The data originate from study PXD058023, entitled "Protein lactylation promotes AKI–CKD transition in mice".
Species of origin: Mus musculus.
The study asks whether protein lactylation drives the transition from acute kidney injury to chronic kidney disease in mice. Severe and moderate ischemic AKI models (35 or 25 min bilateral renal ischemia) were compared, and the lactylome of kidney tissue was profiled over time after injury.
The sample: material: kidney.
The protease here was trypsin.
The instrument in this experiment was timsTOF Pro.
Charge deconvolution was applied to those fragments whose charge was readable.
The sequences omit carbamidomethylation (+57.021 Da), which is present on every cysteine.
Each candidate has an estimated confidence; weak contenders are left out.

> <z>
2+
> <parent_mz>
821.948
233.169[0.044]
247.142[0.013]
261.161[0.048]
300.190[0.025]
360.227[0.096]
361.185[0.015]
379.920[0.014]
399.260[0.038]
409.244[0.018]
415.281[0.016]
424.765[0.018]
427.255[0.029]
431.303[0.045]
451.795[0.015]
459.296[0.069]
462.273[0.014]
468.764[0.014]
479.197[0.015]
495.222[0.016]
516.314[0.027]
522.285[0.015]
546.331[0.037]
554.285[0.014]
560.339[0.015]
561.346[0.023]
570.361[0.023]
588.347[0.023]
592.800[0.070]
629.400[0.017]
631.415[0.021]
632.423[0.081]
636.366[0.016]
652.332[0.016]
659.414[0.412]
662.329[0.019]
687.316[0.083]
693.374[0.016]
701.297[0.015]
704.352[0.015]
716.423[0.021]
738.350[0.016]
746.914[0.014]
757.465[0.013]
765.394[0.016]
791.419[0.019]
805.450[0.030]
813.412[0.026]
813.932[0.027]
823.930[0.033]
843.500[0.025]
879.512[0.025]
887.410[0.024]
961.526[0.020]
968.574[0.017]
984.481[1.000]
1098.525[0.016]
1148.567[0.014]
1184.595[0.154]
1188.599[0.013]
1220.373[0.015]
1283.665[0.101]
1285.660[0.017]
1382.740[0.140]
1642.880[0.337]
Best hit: LFVVK(lac)PSLYYDAR - 0.75
Annotation: 361.185 y3 +DAR, 687.316 y5 +YY, 887.410 y7 +SL, 984.481 y8 +P, 1184.595 y9 +K(lac), 592.800 y9^2, 1283.665 y10 +V, 1382.740 y11 +V, 765.394 y12^2 +F, 261.161 b2 +LF, 360.227 b3 +V, 459.296 b4 +V, 659.414 b5 +K(lac), 843.500 b7 +PS, 233.169 a2, 431.303 a4, 631.415 a5, 1642.880 prec, 247.142 int(FV), 300.190 int(VK(lac)), 399.260 int(VVK(lac)), 546.331 int(FVVK(lac))